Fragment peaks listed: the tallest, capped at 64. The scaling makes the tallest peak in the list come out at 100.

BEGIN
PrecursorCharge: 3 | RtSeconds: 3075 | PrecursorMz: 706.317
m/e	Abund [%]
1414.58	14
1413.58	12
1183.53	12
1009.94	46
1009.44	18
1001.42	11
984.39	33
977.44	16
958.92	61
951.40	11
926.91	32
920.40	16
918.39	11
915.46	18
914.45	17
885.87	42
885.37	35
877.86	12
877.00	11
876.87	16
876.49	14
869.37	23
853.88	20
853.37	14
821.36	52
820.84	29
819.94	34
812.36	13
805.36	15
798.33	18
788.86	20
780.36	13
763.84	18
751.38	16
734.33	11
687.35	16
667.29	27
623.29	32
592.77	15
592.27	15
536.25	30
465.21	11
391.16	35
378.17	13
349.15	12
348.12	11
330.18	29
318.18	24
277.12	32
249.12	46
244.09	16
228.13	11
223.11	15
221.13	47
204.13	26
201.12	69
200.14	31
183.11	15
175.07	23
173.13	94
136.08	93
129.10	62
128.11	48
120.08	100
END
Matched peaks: y2+ (204.13), y3+ (318.18), y4+ (465.21), y5+ (536.25), y6+ (667.29), y7+ (798.33), y8+ (869.37), y9+ (984.39), y11+ (1183.53), y11++ (592.27), y13+ (1413.58), y14++ (763.84), y16++ (885.37), y17++ (958.92), y18++ (1009.44), b2+ (201.12), y1-H2O+ (129.10), y7-CH4SO+ (734.33), y7-NH3++ (391.16), y8-CH4SO+ (805.36), y9-CH4SO+ (920.40), y15-NH3++ (812.36), y16-CH4SO++ (853.37), y16-NH3++ (876.87), y17-CH4SO++ (926.91), y18-CH4SO++ (977.44), b2-H2O+ (183.11), b3-H2O+ (330.18), a2+ (173.13), int AK (200.14), int TF-CO (221.13), int NI (228.13), int EN (244.09), int TF (249.12), int FE (277.12), int TFE (378.17), immonium F (120.08), y11++ iso1 (592.77), y16-CH4SO++ iso1 (853.88), y16++ iso1 (885.87), y13+ iso1 (1414.58)
Rank 1: VTFENIDDAKDAMMAM(+15.99)NGK
Match probability: 0.99
Mods: oxidation on M16
Chemical formula: C87H141N23O32S3
Monoisotopic mass: 2115.9275 Da
Explained intensity: 68%
Bond coverage: 14 of 18
From protein: Cold-inducible RNA-binding protein (CIRBP, Q14011)
Protein's organism: Homo sapiens
Order not fixed by the main ion series: E4-N5, A9-K10, G18-K19

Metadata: The sample derives from Homo sapiens. Fragmented by HCD.